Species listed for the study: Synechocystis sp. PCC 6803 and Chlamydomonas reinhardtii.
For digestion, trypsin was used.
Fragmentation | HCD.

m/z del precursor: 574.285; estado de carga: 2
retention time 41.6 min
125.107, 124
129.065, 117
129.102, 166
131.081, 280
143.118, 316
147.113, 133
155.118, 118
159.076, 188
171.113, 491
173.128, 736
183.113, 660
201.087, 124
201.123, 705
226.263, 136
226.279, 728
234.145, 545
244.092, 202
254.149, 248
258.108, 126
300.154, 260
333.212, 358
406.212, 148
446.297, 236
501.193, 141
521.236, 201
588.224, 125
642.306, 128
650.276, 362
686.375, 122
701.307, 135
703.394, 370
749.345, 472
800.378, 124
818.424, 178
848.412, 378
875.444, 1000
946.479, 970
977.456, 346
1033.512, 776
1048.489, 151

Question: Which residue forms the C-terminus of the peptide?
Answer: Lysine, written K.

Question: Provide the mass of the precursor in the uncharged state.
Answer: Taking the proton mass 1.00728 off the m/z and then multiplying by 2 gives 1146.555 Da.

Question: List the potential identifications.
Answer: VAEVVEDC(+57.02)VK (prob. 0.99)

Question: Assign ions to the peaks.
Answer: 147.113 y1 | 406.212 y3 | 521.236 y4 | 650.276 y5 | 749.345 y6 | 848.412 y7 | 977.456 y8 | 1048.489 y9 | 171.113 b2 | 300.154 b3 | 129.102 y1-H2O | 143.118 a2

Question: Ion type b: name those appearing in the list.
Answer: b2 and b3.